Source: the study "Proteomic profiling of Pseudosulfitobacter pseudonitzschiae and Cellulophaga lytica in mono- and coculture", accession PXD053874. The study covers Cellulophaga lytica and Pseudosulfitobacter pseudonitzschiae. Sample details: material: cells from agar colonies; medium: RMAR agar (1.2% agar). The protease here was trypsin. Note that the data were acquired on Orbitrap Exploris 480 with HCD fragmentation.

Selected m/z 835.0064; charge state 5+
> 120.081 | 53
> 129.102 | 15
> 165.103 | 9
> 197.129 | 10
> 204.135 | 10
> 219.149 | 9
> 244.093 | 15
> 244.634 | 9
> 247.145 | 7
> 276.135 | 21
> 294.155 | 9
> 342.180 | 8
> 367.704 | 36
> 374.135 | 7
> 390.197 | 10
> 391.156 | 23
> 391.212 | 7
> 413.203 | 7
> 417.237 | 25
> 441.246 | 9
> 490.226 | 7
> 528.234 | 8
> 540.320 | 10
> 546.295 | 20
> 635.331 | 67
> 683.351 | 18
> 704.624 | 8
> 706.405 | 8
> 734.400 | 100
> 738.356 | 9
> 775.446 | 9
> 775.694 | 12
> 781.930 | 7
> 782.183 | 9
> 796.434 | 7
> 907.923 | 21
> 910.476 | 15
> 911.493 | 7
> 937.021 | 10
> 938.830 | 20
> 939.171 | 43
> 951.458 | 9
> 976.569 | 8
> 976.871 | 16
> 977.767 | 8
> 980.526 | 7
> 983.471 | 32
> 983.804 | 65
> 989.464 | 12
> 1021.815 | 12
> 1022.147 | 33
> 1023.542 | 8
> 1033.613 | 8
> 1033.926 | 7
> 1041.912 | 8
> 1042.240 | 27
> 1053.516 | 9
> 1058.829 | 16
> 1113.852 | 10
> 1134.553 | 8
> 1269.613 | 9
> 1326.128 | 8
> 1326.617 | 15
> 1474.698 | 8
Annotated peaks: 120.081 = F immonium; 129.102 = y(1)-H2O; 197.129 = int(VP); 204.135 = y(2); 219.149 = int(FV-CO); 244.093 = int(QD); 244.634 = b(5) 2+; 247.145 = int(FV); 276.135 = int(FQ); 294.155 = b(3); 342.180 = y(7) 2+; 367.704 = b(7) 2+; 390.197 = y(4); 391.212 = b(4); 413.203 = int(DPSI); 417.237 = b(8) 2+; 528.234 = int(PSIDD); 540.320 = int(PPFVV); 546.295 = y(6); 635.331 = b(6); 683.351 = y(7); 706.405 = a(7); 734.400 = b(7); 796.434 = y(8); 907.923 = y(17) 2+; 910.476 = y(9); 980.526 = b(9); 983.471 = y(27) 3+; 983.804 = y(27) 3+ M+1; 989.464 = y(18) 2+; 1021.815 = y(28) 3+; 1022.147 = y(28) 3+ M+1; 1023.542 = y(10); 1053.516 = y(19) 2+; 1269.613 = y(12); 1326.128 = y(24) 2+; 1474.698 = y(27) 2+
Suggested sequence: HGVPPFVVFQDPSIDDMALKYPTSMEDMLNIHGVGEGK (high, 99%)
Chemical formula: C186H284N46O57S3
Cleavages seen: 21 of 37
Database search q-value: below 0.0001
From protein: DNA helicase RecQ (Celly_0030, F0RFC3)
Residues the ladder does not order: H1-V3, P12-I14, D15-L19, P22-E26, D27-M28, G33-V34, G35-E36, G37-K38